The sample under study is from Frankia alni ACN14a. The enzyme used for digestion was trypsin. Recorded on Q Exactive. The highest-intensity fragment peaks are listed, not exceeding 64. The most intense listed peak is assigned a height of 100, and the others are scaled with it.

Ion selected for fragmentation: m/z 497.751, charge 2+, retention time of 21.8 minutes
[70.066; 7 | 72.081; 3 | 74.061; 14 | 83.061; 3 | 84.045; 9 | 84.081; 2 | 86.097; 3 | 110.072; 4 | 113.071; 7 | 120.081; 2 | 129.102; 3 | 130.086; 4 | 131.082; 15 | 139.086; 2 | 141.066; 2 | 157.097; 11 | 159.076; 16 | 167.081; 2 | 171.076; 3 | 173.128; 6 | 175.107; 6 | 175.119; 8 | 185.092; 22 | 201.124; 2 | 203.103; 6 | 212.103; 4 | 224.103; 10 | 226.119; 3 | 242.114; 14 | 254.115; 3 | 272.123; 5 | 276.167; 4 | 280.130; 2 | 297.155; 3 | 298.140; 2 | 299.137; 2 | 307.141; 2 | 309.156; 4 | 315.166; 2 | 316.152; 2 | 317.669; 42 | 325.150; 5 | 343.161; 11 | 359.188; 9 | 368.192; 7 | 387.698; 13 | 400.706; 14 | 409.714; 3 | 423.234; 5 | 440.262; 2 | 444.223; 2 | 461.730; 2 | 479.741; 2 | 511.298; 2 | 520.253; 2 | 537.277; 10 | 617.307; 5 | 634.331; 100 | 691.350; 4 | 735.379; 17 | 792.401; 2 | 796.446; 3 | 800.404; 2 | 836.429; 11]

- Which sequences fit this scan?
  {"ASTTPNFTR": "very high"}

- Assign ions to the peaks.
  70.066 imm P | 74.061 imm T | 120.081 imm F | 131.082 a2 | 141.066 b2-H2O | 159.076 b2 | 175.107 internal TT-CO | 175.119 y1 | 185.092 internal TT-H2O | 203.103 internal TT | 212.103 internal PN | 242.114 b3-H2O | 276.167 y2 | 309.156 y5-NH3++ | 317.669 y5++ | 343.161 b4-H2O | 359.188 y6-H2O++ | 368.192 y6++ | 409.714 y7-H2O++ | 423.234 y3 | 520.253 y4-NH3 | 537.277 y4 | 617.307 y5-NH3 | 634.331 y5 | 735.379 y6 | 836.429 y7

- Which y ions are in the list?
  y1, y2, y3, y4, y5, y6 and y7.

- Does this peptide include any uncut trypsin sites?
  No missed sites.

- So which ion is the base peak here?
  Peak at m/z 634.331, assigned y5: the last 5 residues (PNFTR), charge 1+.